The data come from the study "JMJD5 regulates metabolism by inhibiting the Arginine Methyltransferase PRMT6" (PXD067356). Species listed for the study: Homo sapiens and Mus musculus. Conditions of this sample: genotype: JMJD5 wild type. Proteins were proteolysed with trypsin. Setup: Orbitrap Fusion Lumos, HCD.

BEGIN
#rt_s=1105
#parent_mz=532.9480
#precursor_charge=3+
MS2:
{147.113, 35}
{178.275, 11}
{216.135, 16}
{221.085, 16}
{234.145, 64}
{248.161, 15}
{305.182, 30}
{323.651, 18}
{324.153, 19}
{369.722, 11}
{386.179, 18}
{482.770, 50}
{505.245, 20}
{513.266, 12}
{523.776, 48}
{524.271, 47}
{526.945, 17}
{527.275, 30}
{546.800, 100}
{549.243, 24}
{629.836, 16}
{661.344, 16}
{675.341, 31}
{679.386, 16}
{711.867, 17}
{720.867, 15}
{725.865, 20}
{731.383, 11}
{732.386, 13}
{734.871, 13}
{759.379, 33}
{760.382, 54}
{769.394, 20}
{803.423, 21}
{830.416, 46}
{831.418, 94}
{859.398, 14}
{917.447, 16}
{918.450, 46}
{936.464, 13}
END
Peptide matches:
1) RPARGSLPEQPC(+57.02)TK [0.90]
Calculated mass: 1595.8202 Da | Share of listed intensity explained: 33% | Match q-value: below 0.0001 | From protein: Bifunctional peptidase and arginyl-hydroxylase JMJD5 (KDM8, Q8N371) | Organism: Homo sapiens | Measured neutral mass: 1595.822 Da
Explained peaks: 147.113 = y1+, 248.161 = y2+, 369.722 = b7++, 482.770 = b9++, 505.245 = y4+, 526.945 = prec-H2O+++, 527.275 = prec-NH3+++, 546.800 = b10++, 675.341 = b12++, 711.867 = y13-H2O++, 720.867 = y13++, 725.865 = b13++, 859.398 = y7+
Probably mixed in: NRDYPLASK/2 at m/z 532.28, with 234.145 = y2+, 305.182 = y3+, 386.179 = b3+, 549.243 = b4+, 759.379 = b6+, 830.416 = b7+, 917.447 = b8+